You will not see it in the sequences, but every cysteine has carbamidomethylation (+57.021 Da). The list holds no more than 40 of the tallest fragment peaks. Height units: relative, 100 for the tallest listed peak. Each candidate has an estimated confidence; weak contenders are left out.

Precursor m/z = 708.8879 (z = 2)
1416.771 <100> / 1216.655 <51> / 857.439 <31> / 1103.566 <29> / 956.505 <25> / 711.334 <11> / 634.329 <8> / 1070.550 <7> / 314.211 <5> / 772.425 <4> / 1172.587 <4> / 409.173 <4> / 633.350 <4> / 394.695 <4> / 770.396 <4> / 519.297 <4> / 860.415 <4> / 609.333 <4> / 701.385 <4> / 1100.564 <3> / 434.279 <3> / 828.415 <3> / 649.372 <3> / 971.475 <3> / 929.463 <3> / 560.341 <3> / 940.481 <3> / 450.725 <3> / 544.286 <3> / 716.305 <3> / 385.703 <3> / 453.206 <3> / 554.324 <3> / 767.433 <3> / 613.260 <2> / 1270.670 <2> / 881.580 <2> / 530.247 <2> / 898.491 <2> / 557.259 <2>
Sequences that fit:
1. TVLFVSHNMAAVK 99%
Calculated monoisotopic mass: 1415.7595 Da
Mass error: +1.2 ppm
Matched intensity: 74%
Backbone bonds with an ion: 9 of 12
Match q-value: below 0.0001
Taxon: Flavobacterium johnsoniae
Precursor neutral mass: 1415.761 Da
Residues whose order the peaks leave open: T1-V2, M9-A10, A11-V12
Labelled peaks:
519.297 y5
633.350 y6
770.396 y7
385.703 y7^2
857.439 y8
956.505 y9
1103.566 y10
1216.655 y11
314.211 b3
560.341 b5
898.491 b8
1100.564 b10
1270.670 b12
649.372 y12-H2O^2
1416.771 parent

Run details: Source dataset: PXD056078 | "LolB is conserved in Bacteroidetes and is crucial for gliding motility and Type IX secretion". Taxonomy: Flavobacterium johnsoniae. Digestion enzyme: trypsin. Mass spectrometer used: timsTOF Pro.